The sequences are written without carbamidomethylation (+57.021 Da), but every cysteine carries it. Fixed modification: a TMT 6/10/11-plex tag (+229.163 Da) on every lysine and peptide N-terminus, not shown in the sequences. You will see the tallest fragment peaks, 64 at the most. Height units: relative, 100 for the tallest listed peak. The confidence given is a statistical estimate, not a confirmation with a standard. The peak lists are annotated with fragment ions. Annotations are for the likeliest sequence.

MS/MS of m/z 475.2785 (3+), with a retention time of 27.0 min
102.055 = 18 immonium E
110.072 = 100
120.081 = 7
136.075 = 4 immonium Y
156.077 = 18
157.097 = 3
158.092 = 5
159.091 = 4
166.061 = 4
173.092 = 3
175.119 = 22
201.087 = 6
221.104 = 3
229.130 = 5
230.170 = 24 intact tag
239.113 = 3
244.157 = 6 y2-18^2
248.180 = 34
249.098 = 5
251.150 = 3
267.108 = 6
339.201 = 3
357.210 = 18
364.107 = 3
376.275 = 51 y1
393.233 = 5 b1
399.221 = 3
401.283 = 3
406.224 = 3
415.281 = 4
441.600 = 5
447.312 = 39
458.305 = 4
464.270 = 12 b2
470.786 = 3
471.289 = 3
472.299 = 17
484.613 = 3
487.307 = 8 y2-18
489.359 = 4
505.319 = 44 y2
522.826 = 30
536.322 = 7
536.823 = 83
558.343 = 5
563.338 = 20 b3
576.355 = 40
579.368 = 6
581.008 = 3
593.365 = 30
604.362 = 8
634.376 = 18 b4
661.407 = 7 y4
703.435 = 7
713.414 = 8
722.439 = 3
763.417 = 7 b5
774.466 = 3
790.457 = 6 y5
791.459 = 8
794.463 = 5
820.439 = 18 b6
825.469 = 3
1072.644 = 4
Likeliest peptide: YAVAEGVEK - 99%
Modifications: only the fixed ones
Elemental formula: C59[13C]8H108N12[15N]2O19
Monoisotopic mass: 1422.8124 Da
Error: +0.9 ppm
Explained intensity: 29%
Bonds covered: 8 of 8
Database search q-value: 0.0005
Protein's organism: Oceanidesulfovibrio marinus
Neutral mass: 1422.814 Da
Order taken from the database: none

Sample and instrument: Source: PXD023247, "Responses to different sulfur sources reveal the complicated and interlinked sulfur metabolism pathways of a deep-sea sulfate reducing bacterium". Sample organism: Oceanidesulfovibrio marinus. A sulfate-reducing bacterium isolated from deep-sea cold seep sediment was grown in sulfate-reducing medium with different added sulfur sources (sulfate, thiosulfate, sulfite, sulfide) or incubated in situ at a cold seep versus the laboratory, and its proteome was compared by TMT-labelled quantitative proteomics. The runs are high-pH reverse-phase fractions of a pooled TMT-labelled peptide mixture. Experimental condition: run type: fraction series; strain: CS1; material: cells. Digest: trypsin. The mass spectrometer used was Q Exactive Plus, with HCD as the fragmentation method.